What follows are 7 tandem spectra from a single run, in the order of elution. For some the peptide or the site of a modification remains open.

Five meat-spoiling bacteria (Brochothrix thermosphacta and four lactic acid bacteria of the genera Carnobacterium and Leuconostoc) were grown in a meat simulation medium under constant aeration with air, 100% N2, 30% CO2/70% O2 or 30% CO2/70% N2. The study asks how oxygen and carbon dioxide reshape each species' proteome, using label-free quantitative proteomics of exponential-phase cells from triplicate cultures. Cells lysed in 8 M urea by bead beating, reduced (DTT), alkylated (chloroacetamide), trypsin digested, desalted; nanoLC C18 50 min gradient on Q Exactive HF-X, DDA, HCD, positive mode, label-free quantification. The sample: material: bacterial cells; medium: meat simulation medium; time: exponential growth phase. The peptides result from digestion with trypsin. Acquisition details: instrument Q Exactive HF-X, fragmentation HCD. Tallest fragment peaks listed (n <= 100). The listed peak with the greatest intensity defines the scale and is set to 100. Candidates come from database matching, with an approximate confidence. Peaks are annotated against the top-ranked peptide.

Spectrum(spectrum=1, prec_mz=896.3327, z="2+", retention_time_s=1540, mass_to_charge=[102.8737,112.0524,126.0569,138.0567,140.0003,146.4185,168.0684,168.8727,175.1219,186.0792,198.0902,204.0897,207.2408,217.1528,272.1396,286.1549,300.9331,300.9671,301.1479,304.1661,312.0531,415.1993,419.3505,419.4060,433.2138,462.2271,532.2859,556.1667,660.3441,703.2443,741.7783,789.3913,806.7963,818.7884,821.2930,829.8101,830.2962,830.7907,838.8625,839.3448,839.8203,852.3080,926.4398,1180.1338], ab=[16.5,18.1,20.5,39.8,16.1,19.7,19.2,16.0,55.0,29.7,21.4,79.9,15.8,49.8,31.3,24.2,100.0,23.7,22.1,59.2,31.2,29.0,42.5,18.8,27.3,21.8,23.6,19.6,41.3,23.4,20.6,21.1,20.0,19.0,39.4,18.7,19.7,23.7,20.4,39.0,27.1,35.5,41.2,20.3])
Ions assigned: none made
Sequence: unassigned

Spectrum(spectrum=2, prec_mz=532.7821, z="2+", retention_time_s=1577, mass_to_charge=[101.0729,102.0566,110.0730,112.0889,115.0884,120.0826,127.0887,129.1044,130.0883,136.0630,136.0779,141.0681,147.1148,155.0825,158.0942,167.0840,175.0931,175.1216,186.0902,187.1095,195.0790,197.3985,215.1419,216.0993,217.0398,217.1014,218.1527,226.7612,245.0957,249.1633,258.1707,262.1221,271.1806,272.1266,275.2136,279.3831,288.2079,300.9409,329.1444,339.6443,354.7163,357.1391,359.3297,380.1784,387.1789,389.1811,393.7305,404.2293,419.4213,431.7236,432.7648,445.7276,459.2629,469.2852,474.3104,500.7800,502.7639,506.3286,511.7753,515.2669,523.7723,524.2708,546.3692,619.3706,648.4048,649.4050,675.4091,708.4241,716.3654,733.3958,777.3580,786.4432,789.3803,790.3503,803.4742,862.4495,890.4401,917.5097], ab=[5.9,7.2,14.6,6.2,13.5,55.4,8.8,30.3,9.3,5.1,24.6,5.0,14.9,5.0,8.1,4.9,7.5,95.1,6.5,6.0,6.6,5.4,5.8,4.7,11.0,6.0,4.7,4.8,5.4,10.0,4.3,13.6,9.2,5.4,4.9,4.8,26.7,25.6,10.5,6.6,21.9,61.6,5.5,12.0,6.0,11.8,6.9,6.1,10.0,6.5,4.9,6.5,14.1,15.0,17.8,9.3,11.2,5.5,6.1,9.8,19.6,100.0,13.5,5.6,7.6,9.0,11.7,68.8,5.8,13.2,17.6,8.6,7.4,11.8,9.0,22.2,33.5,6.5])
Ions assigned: none made
Sequence: no confident match

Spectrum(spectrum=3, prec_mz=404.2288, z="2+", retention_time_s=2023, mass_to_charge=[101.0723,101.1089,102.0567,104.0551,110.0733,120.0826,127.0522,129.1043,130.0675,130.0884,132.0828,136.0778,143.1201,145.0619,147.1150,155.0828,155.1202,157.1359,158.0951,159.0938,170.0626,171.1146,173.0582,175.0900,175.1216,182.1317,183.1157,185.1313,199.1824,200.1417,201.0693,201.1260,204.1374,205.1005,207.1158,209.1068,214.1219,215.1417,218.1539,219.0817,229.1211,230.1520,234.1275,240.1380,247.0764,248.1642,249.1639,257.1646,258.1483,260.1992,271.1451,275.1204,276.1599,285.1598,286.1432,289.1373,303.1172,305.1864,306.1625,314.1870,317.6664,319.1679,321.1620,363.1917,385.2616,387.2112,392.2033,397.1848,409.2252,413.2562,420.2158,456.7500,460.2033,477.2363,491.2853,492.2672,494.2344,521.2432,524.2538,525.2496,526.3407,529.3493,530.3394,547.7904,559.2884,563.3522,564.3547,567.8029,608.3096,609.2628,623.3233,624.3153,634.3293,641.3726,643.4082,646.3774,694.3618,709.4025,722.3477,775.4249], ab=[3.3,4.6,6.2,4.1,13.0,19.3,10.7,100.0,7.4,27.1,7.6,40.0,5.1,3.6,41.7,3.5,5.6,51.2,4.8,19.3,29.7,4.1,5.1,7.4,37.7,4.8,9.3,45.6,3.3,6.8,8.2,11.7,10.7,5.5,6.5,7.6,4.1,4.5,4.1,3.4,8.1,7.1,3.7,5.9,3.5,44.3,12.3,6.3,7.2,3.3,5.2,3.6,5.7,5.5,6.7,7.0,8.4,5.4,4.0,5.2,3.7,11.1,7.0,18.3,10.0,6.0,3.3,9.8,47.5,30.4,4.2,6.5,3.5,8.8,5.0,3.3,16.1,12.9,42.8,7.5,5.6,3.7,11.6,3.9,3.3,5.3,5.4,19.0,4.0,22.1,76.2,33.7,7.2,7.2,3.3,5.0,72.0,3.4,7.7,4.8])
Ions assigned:
y1	175.1216
y3	409.2252
y4	524.2538
y5	623.3233
y6	694.3618
b2	185.1313
y1-NH3	158.0951
y2-NH3	321.1620
a2	157.1359
AVD internal	286.1432
Imm-Y	136.0778
Sequence: IAVDAYR
Confidence: moderate, 75%
Also possible: LAVDYAR (very weak, 10%); other (very weak, 15%)
The evidence is split between these peptides.

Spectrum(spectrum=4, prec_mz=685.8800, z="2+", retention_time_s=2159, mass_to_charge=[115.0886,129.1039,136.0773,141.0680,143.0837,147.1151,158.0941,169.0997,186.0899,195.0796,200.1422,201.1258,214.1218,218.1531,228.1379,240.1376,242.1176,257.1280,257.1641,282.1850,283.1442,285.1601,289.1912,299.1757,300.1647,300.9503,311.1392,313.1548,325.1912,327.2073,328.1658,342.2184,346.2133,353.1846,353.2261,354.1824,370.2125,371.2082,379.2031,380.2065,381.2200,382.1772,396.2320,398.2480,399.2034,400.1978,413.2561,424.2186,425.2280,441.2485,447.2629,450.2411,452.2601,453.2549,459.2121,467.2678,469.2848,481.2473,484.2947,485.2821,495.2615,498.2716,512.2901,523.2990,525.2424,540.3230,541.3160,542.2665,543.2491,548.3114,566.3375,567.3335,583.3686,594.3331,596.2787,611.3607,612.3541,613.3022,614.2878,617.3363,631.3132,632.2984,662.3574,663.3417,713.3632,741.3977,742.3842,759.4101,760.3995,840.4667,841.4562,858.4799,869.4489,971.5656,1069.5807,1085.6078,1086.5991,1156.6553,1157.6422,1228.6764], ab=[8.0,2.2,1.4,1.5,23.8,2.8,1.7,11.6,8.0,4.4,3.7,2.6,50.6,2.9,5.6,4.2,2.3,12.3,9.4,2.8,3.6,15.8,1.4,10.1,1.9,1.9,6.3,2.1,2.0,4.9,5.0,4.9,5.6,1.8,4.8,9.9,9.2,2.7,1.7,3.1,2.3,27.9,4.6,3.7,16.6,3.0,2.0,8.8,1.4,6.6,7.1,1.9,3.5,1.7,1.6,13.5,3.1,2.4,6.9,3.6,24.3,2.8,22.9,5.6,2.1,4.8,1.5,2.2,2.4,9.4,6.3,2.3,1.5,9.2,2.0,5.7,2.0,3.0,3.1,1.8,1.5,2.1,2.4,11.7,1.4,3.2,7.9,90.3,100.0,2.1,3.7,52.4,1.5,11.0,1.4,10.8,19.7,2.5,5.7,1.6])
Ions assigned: none made
Sequence: none found

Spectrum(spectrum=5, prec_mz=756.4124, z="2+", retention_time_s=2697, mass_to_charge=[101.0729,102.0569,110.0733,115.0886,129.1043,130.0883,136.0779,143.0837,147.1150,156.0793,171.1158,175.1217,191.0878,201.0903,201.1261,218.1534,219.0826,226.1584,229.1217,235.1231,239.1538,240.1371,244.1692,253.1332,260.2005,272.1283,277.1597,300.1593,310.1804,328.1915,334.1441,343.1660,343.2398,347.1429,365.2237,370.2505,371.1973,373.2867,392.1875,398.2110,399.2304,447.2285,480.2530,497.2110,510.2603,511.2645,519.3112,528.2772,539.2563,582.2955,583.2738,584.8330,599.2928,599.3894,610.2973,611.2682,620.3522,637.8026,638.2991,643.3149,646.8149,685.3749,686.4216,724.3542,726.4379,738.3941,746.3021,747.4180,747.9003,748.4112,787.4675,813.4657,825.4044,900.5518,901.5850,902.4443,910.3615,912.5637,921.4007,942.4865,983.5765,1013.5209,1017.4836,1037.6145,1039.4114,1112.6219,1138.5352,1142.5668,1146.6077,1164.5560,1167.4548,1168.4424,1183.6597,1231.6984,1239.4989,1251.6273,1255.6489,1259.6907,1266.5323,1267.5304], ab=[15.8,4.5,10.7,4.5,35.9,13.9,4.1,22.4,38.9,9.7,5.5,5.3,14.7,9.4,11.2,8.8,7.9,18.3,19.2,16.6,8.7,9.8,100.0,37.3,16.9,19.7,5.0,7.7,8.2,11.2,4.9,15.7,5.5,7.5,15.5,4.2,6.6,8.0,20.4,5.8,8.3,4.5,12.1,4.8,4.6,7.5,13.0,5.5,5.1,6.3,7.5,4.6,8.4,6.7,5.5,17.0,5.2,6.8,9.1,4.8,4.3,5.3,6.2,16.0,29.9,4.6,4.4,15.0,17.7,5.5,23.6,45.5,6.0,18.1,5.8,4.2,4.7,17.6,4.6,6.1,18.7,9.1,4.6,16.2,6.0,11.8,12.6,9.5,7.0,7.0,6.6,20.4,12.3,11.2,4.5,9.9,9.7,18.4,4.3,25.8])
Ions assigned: none made
Sequence: no reliable match

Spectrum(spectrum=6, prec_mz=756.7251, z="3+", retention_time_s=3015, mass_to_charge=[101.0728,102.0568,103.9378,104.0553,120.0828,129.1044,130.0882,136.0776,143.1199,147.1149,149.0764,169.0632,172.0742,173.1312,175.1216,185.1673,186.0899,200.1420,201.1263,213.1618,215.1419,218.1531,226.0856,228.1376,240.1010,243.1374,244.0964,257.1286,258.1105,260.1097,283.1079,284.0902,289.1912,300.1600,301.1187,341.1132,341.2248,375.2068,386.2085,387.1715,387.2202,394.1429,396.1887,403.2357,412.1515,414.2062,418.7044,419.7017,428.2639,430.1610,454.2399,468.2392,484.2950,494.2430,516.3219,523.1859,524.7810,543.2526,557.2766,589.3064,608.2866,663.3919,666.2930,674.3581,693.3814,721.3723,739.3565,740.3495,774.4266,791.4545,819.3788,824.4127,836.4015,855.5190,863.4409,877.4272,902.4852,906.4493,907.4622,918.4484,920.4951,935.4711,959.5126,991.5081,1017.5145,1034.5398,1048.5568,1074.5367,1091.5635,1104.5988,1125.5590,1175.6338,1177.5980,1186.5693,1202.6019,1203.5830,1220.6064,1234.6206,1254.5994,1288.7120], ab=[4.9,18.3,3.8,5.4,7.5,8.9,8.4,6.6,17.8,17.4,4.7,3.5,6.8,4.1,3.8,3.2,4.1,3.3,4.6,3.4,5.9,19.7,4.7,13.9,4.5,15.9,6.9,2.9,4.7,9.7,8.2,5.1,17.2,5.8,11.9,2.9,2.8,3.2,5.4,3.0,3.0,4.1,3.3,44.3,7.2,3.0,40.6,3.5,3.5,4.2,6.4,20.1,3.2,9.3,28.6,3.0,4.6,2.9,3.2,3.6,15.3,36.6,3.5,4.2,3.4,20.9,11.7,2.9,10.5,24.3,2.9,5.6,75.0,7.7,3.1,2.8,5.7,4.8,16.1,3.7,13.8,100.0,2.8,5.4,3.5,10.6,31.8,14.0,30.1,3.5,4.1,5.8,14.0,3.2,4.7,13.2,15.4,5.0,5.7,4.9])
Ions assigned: none made
Sequence: none found

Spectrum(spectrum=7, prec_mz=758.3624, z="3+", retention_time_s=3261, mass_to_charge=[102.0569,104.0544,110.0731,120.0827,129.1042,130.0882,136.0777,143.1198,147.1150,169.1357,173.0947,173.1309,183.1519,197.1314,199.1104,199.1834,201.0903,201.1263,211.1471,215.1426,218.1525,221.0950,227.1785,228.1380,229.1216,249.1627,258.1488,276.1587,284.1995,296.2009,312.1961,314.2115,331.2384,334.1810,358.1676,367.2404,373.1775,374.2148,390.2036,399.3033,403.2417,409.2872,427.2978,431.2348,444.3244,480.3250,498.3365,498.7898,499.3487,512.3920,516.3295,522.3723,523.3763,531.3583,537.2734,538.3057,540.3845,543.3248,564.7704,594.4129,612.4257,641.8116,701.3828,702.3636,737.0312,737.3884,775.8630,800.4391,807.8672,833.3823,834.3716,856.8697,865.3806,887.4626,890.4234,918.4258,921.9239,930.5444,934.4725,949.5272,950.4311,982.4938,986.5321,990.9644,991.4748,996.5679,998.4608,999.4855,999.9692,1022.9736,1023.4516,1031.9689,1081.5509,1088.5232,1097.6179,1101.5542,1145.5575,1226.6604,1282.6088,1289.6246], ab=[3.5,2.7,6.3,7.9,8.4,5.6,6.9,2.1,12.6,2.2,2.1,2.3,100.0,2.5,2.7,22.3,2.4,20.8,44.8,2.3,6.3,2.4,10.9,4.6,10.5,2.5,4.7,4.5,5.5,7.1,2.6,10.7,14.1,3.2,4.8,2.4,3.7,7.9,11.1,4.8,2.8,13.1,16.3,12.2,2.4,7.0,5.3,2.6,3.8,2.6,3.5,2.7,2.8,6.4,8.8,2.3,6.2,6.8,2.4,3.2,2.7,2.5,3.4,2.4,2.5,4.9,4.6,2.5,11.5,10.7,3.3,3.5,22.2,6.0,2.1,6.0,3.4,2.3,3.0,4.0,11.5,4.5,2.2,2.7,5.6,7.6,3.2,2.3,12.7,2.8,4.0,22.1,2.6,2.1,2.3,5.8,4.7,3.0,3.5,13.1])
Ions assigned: none made
Sequence: none found